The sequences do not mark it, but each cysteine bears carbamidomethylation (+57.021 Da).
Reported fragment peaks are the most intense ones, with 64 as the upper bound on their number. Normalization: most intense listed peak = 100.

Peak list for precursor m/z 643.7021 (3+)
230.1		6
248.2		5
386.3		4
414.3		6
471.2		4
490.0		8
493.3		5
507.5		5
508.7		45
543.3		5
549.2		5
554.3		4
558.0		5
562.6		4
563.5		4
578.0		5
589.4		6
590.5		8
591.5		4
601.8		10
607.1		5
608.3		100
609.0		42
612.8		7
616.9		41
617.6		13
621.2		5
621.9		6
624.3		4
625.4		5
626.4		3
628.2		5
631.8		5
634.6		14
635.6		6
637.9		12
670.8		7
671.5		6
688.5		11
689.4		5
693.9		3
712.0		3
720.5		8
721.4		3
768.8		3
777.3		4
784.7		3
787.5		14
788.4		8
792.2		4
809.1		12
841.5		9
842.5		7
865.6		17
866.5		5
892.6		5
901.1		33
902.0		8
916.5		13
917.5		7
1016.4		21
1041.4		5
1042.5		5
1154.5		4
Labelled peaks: [(248.2, "y2 +TK"), (490.0, "y4 +LE"), (589.4, "y5 +V"), (688.5, "y6 +V"), (787.5, "y7 +V"), (916.5, "y8 +E"), (693.9, "y12++"), (809.1, "y14++ +TE"), (865.6, "y15++ +I"), (901.1, "y16++ +A"), (414.3, "b4"), (543.3, "b5 +E"), (720.5, "b13++"), (841.5, "b15++ +LE"), (230.1, "y2-H2O"), (637.9, "p-H2O+++"), (689.4, "y6 isotope"), (788.4, "y7 isotope"), (917.5, "y8 isotope")]
Sequence: KAITEKDNIEVVVLETK, probability 99%
Mods: none
Calculated mass: 1928.0830 Da
Precursor error: +0.8 ppm
Cleavages seen: 11 of 16
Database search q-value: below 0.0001
Observed mass: 1928.084 Da

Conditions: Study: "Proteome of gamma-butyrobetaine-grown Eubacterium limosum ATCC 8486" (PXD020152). Sample organism: Eubacterium limosum. Digest: trypsin. Instrument = Orbitrap Fusion. Fragments were measured at unit resolution, so match them within 0.5 m/z.